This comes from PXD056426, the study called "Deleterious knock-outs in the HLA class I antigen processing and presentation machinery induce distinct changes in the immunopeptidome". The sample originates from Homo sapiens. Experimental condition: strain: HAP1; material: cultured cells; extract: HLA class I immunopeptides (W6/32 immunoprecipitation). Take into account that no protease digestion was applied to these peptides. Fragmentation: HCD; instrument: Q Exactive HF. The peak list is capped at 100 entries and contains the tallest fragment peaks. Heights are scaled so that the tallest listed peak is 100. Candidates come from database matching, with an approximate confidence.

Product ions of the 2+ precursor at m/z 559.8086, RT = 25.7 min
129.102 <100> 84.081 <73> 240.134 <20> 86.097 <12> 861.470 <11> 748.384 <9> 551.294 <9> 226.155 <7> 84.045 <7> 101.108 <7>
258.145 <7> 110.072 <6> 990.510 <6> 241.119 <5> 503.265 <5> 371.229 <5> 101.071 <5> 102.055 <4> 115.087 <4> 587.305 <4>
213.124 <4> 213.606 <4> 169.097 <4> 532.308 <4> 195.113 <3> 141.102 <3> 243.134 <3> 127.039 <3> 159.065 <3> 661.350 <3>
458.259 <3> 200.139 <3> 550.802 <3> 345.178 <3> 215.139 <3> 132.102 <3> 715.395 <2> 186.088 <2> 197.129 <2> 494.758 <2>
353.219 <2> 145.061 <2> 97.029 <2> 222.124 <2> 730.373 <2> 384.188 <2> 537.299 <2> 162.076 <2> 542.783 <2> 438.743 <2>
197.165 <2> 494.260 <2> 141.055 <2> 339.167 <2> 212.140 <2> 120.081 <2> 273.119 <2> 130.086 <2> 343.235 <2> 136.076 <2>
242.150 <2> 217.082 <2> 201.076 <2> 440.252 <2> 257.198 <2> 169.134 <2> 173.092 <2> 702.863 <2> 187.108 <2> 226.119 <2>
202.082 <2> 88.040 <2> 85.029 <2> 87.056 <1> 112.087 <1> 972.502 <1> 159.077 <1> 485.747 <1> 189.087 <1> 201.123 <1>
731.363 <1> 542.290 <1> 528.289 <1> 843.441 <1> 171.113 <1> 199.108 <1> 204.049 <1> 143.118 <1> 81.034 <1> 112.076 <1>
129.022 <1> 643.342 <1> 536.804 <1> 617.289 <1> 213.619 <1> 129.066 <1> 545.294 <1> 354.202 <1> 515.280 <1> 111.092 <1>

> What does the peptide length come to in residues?
The peptide has 10 residues.

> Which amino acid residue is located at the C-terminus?
Leucine or isoleucine, symbol L/I.

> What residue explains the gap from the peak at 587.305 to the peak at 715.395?
The match is lysine (K): gap 128.090, residue mass 128.095.

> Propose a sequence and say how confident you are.
KELSEKSGQL
Confidence: very strong
Close rivals: none found

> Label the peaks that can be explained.
132.10 → y1
532.31 → y5
661.35 → y6
748.38 → y7
861.47 → y8
990.51 → y9
258.15 → b2
371.23 → b3
458.26 → b4
587.31 → b5
715.40 → b6
494.26 → b9²⁺
242.15 → y2-H2O
243.13 → y2-NH3
515.28 → y5-NH3
643.34 → y6-H2O
730.37 → y7-H2O
731.36 → y7-NH3
972.50 → y9-H2O
240.13 → b2-H2O
241.12 → b2-NH3
353.22 → b3-H2O
354.20 → b3-NH3
440.25 → b4-H2O
485.75 → b9-NH3²⁺
101.11 → a1
343.24 → a3
550.80 → precursor-H2O²⁺
551.29 → precursor-NH3²⁺
273.12 → internal-SGQ
345.18 → internal-SEK
84.05 → imm E-H2O
84.08 → imm K-NH3
86.10 → imm L/I
101.07 → imm Q
102.06 → imm E

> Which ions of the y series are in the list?
y1, y5, y6, y7, y8 and y9.

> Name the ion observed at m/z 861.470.
m/z 861.470, ion y8, the last 8 residues (LSEKSGQL), charge 1+.